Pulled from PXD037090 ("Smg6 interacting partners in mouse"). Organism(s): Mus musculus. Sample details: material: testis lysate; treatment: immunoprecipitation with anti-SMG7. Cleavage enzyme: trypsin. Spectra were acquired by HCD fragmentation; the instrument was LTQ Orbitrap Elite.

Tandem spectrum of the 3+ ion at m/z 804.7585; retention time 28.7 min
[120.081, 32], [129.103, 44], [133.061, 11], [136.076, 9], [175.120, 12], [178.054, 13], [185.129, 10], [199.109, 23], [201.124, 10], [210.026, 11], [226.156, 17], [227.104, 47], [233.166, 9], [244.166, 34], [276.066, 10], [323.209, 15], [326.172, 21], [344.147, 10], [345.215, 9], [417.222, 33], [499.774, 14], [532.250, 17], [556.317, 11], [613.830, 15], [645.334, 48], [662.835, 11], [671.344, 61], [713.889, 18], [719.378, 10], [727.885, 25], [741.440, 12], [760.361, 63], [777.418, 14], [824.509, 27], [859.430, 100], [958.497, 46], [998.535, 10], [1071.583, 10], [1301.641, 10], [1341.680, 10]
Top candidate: TKNRLQQELDDLVVDLDNQR
Est. probability: 99%
Not ruled out: none found
PTMs: none; Theoretical neutral mass: 2411.2405 Da; Precursor error: +5.5 ppm; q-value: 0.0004; Species: Mus musculus
Fragment ions:
859.430  y7
760.361  y6
671.344  b11++
645.334  y5
958.497  y8
417.222  y3
727.885  b12++
532.250  y4
613.830  b10++
499.774  b8++
777.418  b13++
175.120  y1
741.440  b6
556.317  b9++
662.835  b11-NH3++
1071.583  y9
344.147  int. LDD
719.378  b12-NH3++
998.535  b8
1341.680  b11
1301.641  y11